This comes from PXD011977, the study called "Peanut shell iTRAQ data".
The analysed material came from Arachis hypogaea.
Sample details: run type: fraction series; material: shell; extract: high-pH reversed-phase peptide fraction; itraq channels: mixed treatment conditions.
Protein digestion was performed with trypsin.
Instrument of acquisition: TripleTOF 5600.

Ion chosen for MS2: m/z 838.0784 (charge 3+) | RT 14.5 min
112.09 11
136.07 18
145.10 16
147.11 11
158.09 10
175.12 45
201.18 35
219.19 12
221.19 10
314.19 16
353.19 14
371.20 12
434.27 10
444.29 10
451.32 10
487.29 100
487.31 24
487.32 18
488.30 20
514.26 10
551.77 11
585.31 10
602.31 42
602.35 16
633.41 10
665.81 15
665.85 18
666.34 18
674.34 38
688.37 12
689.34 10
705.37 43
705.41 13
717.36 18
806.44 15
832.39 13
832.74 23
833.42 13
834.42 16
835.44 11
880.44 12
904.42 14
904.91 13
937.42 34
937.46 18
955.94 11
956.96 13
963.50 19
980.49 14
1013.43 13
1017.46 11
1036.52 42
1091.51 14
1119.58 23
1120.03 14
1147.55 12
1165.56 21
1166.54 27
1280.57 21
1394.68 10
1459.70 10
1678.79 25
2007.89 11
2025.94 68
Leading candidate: [iTRAQ8plex]-REDEERLDEVGYDDVGGVR (confidence 0.99)
PTMs: an iTRAQ 8-plex tag on the N-terminus
Molecular formula: C97[13C]7H166N31[15N]O40
Calculated mass: 2511.2144 Da
Mass error: -0.4 ppm
Peak annotations: 112.09 is imm(R-NH3); 136.07 is imm(Y); 158.09 is y1-NH3; 175.12 is y1; 314.19 is y3-NH3; 353.19 is b3^2; 371.20 is y4-NH3; 487.31 is y5; 514.26 is internal ERLD; 551.77 is b6-NH3^2; 602.31 is y6; 674.34 is b8^2; 688.37 is b3-NH3; 705.37 is b3; 717.36 is y7; 832.39 is parent-NH3^3; 834.42 is b4; 904.42 is y16^2; 937.42 is y9; 955.94 is b13^2; 1017.46 is y18-H2O^2; 1036.52 is y10; 1091.51 is b16^2; 1119.58 is b6; 1120.03 is b17^2; 1147.55 is y11-H2O; 1165.56 is y11; 1280.57 is y12; 1459.70 is b9-NH3; 1678.79 is y15; 2007.89 is b14-H2O; 2025.94 is b14